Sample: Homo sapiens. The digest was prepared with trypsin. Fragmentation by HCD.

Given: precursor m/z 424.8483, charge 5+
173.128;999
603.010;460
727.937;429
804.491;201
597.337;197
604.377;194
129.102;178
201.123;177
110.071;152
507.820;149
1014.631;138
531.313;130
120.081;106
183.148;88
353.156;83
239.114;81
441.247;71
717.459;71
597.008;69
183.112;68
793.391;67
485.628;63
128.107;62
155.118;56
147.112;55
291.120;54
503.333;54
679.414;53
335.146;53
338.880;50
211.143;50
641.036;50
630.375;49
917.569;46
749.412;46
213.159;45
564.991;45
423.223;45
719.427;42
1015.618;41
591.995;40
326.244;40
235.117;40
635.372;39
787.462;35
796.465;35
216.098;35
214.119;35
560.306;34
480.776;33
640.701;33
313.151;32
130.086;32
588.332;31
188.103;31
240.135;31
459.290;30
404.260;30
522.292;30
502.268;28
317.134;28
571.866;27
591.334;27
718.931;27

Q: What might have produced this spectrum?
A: LSINTHPSQKPLSITVRTK, almost certain

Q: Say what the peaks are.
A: 110.071 imm. H, 129.102 y1-18, 130.086 y1-17, 147.112 y1, 173.128 a2, 183.112 b2-18, 183.148 internal PL-28, 188.103 internal NT-28, 201.123 b2, 211.143 internal PL, 216.098 internal NT, 235.117 internal HP, 239.114 internal TH, 313.151 internal PSQ, 335.146 internal NTH-18, 338.880 y9^3, 353.156 internal NTH, 404.260 y3, 441.247 internal PSQK, 459.290 y8^2, 485.628 y13^3, 503.333 y4, 507.820 y9^2, 531.313 y14^3, 564.991 y15^3, 571.866 y10^2, 603.010 y16^3, 604.377 y5, 640.701 y17^3, 641.036 y17^3+i, 679.414 y12^2, 717.459 y6, 718.931 y13-18^2, 719.427 y13-17^2, 727.937 y13^2, 787.462 y7-17, 796.465 y14^2, 804.491 y7, 917.569 y8, 1014.631 y9